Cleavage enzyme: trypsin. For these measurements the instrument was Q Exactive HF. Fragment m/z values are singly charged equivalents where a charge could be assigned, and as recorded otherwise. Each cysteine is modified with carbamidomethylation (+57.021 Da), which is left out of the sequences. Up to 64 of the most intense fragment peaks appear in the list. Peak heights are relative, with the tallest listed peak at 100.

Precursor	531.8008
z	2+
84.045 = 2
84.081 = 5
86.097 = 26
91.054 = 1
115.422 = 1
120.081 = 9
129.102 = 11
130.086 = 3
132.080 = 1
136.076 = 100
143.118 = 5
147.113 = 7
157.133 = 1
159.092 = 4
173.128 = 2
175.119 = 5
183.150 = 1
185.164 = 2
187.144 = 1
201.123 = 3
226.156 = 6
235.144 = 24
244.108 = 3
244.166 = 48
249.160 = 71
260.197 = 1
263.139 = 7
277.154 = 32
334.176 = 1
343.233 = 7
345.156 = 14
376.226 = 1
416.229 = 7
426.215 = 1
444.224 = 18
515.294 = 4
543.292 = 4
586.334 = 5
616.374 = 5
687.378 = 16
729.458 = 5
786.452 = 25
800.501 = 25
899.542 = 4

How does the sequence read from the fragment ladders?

The neutral mass of the precursor (m/z 531.8008, 2+) is 1061.587 Da.

y series, read from the C-terminus, beginning at water plus a proton (19.018):
y1 147.113: +128.095 = K
y2 244.166: +97.053 = P
y3 343.233: +99.067 = V
y5 586.334: +243.101 = a gap consistent with D + Q, or E + N, or G + W
y6 687.378: +101.044 = T
y7 786.452: +99.074 = V
y8 899.542: +113.090 = L/I
What remains between the final y ion and the whole peptide (MH+)? 163.05 = Y

Reading the b ions from the N-terminus, with a proton (1.007) as the start:
b2 277.154: +276.147 = a gap consistent with L/I + Y
b3 376.226: +99.072 = V

Combined: YLVT[243.101]VPK. These steps give only the mass of each gap. Mass does not tell L from I, so L stands for either.

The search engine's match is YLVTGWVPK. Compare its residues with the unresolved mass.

- GW: calculated 243.101, observed 243.101
Peptide mass: 1061.591 Da (calculated).

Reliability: very high, 99%
Fragment ions:
| m/z | ion |
|---|---|
| 136.076 | immonium Y |
| 249.160 | a2 |
| 244.166 | y2 |
| 277.154 | b2 |
| 86.097 | immonium L/I |
| 786.452 | y7 |
| 444.224 | internal VTGW |
| 687.378 | y6 |
| 345.156 | internal TGW |
| 129.102 | y1-H2O |
| 147.113 | y1 |
| 343.233 | y3 |
| 226.156 | y2-H2O |
| 84.081 | immonium K-NH3 |
| 586.334 | y5 |
| 159.092 | immonium W |
| 899.542 | y8 |
| 201.123 | internal VT |
| 244.108 | internal GW |
| 130.086 | y1-NH3 |
| 173.128 | internal VT-CO |
| 376.226 | b3 |